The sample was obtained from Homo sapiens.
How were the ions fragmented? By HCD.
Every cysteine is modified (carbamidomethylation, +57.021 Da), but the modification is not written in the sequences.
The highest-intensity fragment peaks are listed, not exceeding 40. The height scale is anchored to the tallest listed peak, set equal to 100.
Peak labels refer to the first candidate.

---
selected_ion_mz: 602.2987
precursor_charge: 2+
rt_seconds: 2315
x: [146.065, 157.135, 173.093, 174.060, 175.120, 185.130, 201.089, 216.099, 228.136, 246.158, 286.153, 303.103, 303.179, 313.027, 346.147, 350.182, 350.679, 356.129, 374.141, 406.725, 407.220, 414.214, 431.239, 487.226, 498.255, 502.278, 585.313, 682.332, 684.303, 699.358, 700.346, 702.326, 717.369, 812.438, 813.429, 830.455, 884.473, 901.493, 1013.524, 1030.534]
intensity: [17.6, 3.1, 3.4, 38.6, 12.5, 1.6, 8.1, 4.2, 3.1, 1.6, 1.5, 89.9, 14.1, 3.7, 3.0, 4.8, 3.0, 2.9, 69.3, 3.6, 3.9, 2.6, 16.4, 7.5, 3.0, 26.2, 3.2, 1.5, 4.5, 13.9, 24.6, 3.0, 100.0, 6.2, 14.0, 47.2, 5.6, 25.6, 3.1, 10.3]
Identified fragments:
175.120: y1 +R
246.158: y2 +A
303.179: y3 +G
431.239: y4 +Q
502.278: y5 +A
717.369: y7 +NT
830.455: y8 +L
901.493: y9 +A
1030.534: y10 +E
174.060: b1 +(+42.01)-M
303.103: b2 +E
374.141: b3 +A
487.226: b4 +L
286.153: y3-NH3
414.214: y4-NH3
585.313: y6-H2O
699.358: y7-H2O
700.346: y7-NH3
350.182: y7-H2O++
350.679: y7-NH3++
812.438: y8-H2O
813.429: y8-NH3
406.725: y8-H2O++
407.220: y8-NH3++
884.473: y9-NH3
356.129: b3-H2O
684.303: b6-H2O
146.065: a1
346.147: a3
157.135: internal AL-CO
173.093: internal TA
185.130: internal AL
201.089: internal EA
216.099: internal NT
228.136: internal LN
Best hit: (+42.01)-MEALNTAQGAR
Confidence in the match: 99%
PTMs: acetylation on the N-terminus; Monoisotopic mass: 1202.5714 Da; Error: +9.5 ppm; Intensity explained: 98%; Bonds covered: 9 of 10; Protein: Transmembrane protein 65 (TMEM65, Q6PI78); Residues: 63-73; Observed mass: 1202.583 Da